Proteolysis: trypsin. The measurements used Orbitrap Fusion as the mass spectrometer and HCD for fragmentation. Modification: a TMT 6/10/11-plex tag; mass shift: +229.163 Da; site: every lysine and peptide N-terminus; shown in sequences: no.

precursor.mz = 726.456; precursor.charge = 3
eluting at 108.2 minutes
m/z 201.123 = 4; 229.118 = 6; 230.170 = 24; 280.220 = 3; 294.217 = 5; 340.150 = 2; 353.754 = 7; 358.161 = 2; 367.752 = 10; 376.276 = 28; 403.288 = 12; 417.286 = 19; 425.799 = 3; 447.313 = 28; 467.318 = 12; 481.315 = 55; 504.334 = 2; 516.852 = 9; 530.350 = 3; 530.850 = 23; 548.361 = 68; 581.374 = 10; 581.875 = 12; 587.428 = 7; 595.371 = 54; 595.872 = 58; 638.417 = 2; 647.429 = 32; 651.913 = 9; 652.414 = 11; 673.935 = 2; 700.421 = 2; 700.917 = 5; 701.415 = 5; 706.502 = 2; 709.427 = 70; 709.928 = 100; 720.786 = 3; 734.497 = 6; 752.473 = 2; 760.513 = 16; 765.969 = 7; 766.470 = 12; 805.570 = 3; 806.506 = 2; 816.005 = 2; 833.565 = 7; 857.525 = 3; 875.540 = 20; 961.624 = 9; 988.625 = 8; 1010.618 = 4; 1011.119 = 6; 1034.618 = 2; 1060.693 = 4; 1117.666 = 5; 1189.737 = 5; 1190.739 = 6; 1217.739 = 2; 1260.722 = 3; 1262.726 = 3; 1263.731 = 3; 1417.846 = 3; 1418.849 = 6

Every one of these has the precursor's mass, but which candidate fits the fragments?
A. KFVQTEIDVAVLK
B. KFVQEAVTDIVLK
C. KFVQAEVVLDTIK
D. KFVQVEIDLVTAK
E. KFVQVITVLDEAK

D = KFVQVEIDLVTAK.

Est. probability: 99%
Identified fragments: int VT (201.123) | int VE (229.118) | cleaved tag (230.170) | b1++ (294.217) | int EID-H2O (340.150) | int EID (358.161) | b2++ (367.752) | y1 (376.276) | b3++ (417.286) | y2 (447.313) | b4++ (481.315) | y3-H2O (530.350) | b5++ (530.850) | y3 (548.361) | b1 (587.428) | b6++ (595.371) | b6++ isotope (595.872) | y4 (647.429) | b7++ (651.913) | b7++ isotope (652.414) | b8-H2O++ (700.421) | b8-NH3++ (700.917) | b8-NH3++ isotope (701.415) | a2 (706.502) | b8++ (709.427) | b8++ isotope (709.928) | precursor-NH3+++ (720.786) | b2 (734.497) | y5 (760.513) | b9++ (765.969) | b9++ isotope (766.470) | a3 (805.570) | b3 (833.565) | y6-H2O (857.525) | y6 (875.540) | b4 (961.624) | y7 (988.625) | b5 (1060.693) | y8 (1117.666) | b6 (1189.737) | b6 isotope (1190.739) | b8 (1417.846) | b8 isotope (1418.849)